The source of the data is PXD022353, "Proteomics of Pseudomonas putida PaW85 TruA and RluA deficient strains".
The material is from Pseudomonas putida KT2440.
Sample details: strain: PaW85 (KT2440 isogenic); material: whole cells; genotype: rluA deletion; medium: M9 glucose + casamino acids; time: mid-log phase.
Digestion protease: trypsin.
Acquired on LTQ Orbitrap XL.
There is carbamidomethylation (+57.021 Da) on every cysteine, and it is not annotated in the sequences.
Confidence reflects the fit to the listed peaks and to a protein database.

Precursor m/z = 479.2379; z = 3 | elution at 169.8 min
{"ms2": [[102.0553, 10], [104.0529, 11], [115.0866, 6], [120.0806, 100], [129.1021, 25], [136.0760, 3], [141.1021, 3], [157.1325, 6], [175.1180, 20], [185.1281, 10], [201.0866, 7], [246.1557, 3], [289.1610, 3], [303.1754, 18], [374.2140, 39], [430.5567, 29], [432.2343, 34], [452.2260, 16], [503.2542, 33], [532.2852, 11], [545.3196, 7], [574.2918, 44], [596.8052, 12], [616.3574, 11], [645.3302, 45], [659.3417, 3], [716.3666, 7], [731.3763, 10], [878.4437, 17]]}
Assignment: MGFALAEAAAEAGAR
Assignment confidence: high, 99%
Elemental formula: C61H98N18O20S; From protein: Coenzyme A biosynthesis bifunctional protein CoaBC (dfp, Q88C96); Residues: 216-230; Precursor neutral mass: 1434.692 Da
Peak assignments: y1 +R 175.1180 | y2 +A 246.1557 | y3 +G 303.1754 | y4 +A 374.2140 | y5 +E 503.2542 | y6 +A 574.2918 | y7 +A 645.3302 | y8 +A 716.3666 | int. AL-CO 157.1325 | int. AL 185.1281 | int. AE 201.0866 | immonium E 102.0553 | immonium M 104.0529 | immonium F 120.0806